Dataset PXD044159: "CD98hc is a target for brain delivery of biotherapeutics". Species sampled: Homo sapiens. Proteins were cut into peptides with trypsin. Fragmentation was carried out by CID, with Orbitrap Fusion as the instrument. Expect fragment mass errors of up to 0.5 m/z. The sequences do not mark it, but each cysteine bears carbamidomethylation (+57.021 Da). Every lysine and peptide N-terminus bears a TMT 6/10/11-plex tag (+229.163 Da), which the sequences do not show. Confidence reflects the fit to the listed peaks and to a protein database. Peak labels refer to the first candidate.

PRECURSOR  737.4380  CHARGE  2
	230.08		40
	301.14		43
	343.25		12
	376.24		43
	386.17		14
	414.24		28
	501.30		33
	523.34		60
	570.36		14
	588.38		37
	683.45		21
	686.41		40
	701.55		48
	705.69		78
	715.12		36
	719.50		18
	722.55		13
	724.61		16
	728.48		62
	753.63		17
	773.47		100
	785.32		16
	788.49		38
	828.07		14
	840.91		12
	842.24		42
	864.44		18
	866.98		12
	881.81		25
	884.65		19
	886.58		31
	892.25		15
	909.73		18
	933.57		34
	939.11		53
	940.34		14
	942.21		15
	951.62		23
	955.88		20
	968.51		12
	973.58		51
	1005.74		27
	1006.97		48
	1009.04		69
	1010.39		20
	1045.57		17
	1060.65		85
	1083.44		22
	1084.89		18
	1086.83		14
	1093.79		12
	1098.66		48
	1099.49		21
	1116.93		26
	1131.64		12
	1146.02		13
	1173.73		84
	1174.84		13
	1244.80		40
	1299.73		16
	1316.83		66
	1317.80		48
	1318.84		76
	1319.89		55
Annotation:
  376.24 y1 +K
  523.34 y2 +F
  686.41 y3 +Y
  773.47 y4 +S
  886.58 y5 +L
  973.58 y6 +S
  1060.65 y7 +S
  1173.73 y8 +L
  301.14 b1 +A
  414.24 b2 +L
  501.30 b3 +S
  588.38 b4 +S
  701.55 b5 +L
  788.49 b6 +S
  951.62 b7 +Y
  1098.66 b8 +F
  570.36 b4-H2O
  683.45 b5-H2O
  933.57 b7-H2O
  386.17 a2
  728.48 precursor-H2O 2+
  1099.49 b8 M+1
  1174.84 y8 M+1
Putative peptide: ALSSLSYFK [very high]
Precursor error: -2.0 ppm
Backbone bonds with an ion: 8 of 8
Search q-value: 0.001
From protein: Aminopeptidase N (ANPEP, P15144)
Location: 698-706
Species: Homo sapiens
Precursor neutral mass: 1472.861 Da
Termini: one end was not made by the enzyme
Order not shown by the fragments: none